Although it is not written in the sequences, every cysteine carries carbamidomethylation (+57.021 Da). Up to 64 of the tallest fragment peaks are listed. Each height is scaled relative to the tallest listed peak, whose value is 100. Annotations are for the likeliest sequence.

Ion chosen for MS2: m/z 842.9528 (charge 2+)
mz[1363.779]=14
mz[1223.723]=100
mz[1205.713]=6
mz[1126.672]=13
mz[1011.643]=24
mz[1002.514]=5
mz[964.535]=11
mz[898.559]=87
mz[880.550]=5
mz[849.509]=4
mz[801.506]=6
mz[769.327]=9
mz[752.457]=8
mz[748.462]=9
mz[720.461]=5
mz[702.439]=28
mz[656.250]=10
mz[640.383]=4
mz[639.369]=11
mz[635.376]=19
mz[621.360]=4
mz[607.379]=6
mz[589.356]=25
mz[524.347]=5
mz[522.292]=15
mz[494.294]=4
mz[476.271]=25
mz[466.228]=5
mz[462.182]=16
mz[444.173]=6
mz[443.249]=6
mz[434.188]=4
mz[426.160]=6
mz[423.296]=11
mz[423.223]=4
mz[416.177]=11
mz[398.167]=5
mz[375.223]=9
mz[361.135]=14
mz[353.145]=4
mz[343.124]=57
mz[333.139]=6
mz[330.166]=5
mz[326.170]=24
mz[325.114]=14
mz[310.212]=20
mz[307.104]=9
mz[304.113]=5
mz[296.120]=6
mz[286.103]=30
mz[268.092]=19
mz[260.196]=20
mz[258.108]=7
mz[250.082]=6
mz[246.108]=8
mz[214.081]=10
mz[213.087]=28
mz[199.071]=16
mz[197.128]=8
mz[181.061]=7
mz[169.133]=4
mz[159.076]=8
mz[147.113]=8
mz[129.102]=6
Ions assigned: y1 +K at 147.113 | y2 +L at 260.196 | y3 +D at 375.223 | y4 +T at 476.271 | y5 +L at 589.356 | y6 +L at 702.439 | y7 +V at 801.506 | y8 +P at 898.559 | y9 +L at 1011.643 | y10 +D at 1126.672 | y11 +P at 1223.723 | b3 +[Acetyl]-SSS at 304.113 | b4 +G at 361.135 | b5 +T at 462.182 | y1-H2O at 129.102 | y8-H2O at 880.550 | y11-H2O at 1205.713 | y13-H2O at 1363.779 | b2-H2O at 199.071 | b3-H2O at 286.103 | b4-H2O at 343.124 | b5-H2O at 444.173 | b7-H2O at 656.250 | b8-H2O at 769.327 | a4 at 333.139 | a5 at 434.188 | GT internal at 159.076 | PV-CO internal at 169.133 | PV internal at 197.128 | PD internal at 213.087 | SGT internal at 246.108 | LPV internal at 310.212 | PDL internal at 326.170 | LTD internal at 330.166 | PDLP internal at 423.223 | LPVL internal at 423.296 | LLTD internal at 443.249 | PDLPV internal at 522.292 | PVLLT internal at 524.347 | PDLPVL internal at 635.376 | PVLLTD internal at 639.369
Assignment: [Acetyl]-SSSGTPDLPVLLTDLK, almost certain, 99%
Mods: acetylation on the N-terminus
Chemical formula: C74H125N17O27
Calculated monoisotopic mass: 1683.8931 Da
Mass error: -1.2 ppm
Matched intensity: 81%
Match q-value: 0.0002
Precursor neutral mass: 1683.891 Da

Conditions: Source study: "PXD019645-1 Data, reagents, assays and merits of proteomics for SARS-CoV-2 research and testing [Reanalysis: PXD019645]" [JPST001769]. Protease used: trypsin. What were the spectra measured on? Orbitrap Fusion Lumos.